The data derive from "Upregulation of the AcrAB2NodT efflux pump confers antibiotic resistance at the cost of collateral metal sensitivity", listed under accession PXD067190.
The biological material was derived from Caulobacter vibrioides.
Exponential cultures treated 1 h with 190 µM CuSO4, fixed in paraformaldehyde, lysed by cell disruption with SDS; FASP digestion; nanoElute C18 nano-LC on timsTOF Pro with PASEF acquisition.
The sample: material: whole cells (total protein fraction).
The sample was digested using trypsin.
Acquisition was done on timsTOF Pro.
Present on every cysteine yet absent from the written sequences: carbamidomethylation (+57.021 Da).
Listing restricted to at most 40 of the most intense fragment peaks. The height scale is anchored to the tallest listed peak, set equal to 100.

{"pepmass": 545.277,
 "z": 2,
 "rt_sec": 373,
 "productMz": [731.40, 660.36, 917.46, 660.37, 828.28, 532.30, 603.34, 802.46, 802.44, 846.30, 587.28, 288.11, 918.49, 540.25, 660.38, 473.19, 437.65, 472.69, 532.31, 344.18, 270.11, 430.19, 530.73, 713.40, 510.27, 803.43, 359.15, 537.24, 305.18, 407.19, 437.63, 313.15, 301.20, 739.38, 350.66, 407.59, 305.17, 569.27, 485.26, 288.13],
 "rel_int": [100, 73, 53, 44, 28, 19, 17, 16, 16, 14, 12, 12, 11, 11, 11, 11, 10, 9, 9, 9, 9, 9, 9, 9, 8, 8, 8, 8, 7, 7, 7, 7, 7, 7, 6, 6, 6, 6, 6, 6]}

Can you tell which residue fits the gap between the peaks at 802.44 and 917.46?
A difference of 115.02 is observed; it matches aspartate (D), residue mass 115.03.

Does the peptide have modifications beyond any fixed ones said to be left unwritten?
Modifications to report: none.

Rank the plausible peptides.
ATDAAGAVQTGK
Confidence in the match: 99%

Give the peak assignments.
270.11 [b3-18], 288.11 [b3], 305.18 [y3], 359.15 [b4], 430.19 [b5], 532.31 [y5], 603.34 [y6], 660.37 [y7], 713.40 [y8-18], 731.40 [y8], 802.44 [y9], 917.46 [y10]

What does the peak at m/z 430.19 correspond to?
That peak, m/z 430.19, is b5: the first 5 residues (ATDAA), charge 1+.

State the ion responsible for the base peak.
That's y8 at m/z 731.40, in other words the last 8 residues (AGAVQTGK), charge 1+.